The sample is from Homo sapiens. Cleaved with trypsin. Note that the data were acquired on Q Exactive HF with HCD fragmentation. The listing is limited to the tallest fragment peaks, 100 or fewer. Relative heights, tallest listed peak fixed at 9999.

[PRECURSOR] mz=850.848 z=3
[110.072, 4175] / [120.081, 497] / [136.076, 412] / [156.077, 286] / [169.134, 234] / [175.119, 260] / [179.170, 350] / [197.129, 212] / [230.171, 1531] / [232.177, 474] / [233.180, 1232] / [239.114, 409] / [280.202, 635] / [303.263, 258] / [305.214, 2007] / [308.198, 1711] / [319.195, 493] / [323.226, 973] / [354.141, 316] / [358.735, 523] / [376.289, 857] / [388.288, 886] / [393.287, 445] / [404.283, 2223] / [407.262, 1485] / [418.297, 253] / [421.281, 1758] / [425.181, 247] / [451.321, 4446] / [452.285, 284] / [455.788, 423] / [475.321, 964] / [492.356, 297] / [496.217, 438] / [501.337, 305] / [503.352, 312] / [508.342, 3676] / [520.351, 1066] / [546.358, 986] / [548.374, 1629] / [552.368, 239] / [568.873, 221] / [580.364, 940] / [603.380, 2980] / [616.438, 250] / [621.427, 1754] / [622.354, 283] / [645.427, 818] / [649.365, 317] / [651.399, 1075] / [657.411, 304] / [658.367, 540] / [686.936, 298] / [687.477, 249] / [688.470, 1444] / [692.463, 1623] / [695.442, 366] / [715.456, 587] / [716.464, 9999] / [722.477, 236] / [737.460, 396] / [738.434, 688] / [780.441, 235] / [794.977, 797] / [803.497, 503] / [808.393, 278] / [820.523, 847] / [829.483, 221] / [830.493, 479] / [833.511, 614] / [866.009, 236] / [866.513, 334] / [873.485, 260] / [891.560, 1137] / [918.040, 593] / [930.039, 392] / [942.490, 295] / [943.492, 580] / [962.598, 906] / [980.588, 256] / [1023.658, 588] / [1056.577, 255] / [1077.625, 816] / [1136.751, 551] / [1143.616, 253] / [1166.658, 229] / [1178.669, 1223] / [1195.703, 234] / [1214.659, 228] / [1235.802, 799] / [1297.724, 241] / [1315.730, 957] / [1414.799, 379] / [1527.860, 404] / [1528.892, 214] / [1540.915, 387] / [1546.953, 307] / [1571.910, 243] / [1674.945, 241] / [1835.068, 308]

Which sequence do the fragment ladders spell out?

With a charge of 3+, the precursor at m/z 850.848 amounts to 2549.522 Da as a neutral molecule.

y series, C-terminal residue first, counted from water plus a proton (19.018):
y1 451.321: +432.303 = K(+304.21)
y2 508.342: +57.021 = G
y3 621.427: +113.085 = L/I
y4 692.463: +71.036 = A
y5 820.523: +128.060 = Q
y6 891.560: +71.037 = A
y7 962.598: +71.038 = A
y8 1077.625: +115.027 = D
y9 1178.669: +101.044 = T
y10 1315.730: +137.061 = H
y11 1414.799: +99.069 = V
y? 1835.068: +420.269 = unidentified residues
Taking the last y ion from MH+ leaves 715.46 = unidentified residues

b series, read from the N-terminus, starting from a proton (1.007):
b1 404.283: +403.276 = V with the terminal +304.21
b2 475.321: +71.038 = A
b3 546.358: +71.037 = A
b4 603.380: +57.022 = G
b5 716.464: +113.084 = L/I
b? 1023.658: +307.194 = unidentified residues
b? 1235.802: +212.144 = tentatively L/I + V, order unknown

b 1023.658 plus y 1414.799 differs from the neutral mass plus two protons by 113.08 = L/I

Reading, N- to C-terminus: [TMTpro]-VAAGL[307.194 Da]LVHTDAAQALGK[TMTpro] (unresolved stretches are given as masses). Mass does not tell L from I, so L stands for either.

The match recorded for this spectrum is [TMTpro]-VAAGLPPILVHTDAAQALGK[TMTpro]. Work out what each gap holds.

- PPI: calculated 307.190, observed 307.194
The whole peptide comes to 2549.519 Da, against 2549.522 measured.

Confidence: 0.99
Ions assigned: b5 = 716.464; y1 = 451.321; Imm-H = 110.072; y2 = 508.342; b4 = 603.380; b1 = 404.283; tag ion = 305.214; internal LPPI = 421.281; y3 = 621.427; internal LPP = 308.198; y4 = 692.463; a5 = 688.470; y9 = 1178.669; y6 = 891.560; internal PPILV = 520.351; b3 = 546.358; b2 = 475.321; y10 = 1315.730; y7 = 962.598; a1 = 376.289; y5 = 820.523; y8 = 1077.625; b10 = 1235.802; b13++ = 794.977; y15++ = 918.040; b8 = 1023.658; y10++ = 658.367; y5-NH3 = 803.497; b14++ = 830.493; internal HT = 239.114; b12++ = 737.460; b16++ = 930.039; y11 = 1414.799; b15++ iso1 = 866.513; y10-H2O++ = 649.365; internal HTD = 354.141; y15 = 1835.068; internal PPILVH = 657.411; b11++ = 686.936; internal HTDA = 425.181; y10-H2O = 1297.724; b15++ = 866.009